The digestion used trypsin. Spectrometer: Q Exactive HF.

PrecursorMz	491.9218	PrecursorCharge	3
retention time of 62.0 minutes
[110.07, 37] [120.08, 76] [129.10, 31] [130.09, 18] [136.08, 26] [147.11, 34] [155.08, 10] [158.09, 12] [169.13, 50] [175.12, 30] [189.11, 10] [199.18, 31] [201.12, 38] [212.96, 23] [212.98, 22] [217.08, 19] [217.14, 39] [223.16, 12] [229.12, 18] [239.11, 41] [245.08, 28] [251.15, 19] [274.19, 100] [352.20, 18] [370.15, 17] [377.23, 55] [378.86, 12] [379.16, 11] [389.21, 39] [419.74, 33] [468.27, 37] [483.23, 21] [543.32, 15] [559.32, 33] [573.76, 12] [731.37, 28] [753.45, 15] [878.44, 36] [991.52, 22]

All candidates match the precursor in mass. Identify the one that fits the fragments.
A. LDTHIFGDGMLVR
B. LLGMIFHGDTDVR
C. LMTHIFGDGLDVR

C (LMTHIFGDGLDVR). Matched b and y ions stand at 3 for A, 3 for B and 8 for C.

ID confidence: very strong, 99%
Assigned peaks: 175.12 = y1+ | 274.19 = y2+ | 389.21 = y3+ | 559.32 = y5+ | 731.37 = y7+ | 878.44 = y8+ | 991.52 = y9+ | 483.23 = b4+ | 158.09 = y1-NH3+ | 217.14 = a2+ | 201.12 = LD-CO internal | 223.16 = HI-CO internal | 229.12 = LD internal | 239.11 = TH internal | 251.15 = HI internal | 352.20 = THI internal | 370.15 = MTH internal | 110.07 = imm H | 120.08 = imm F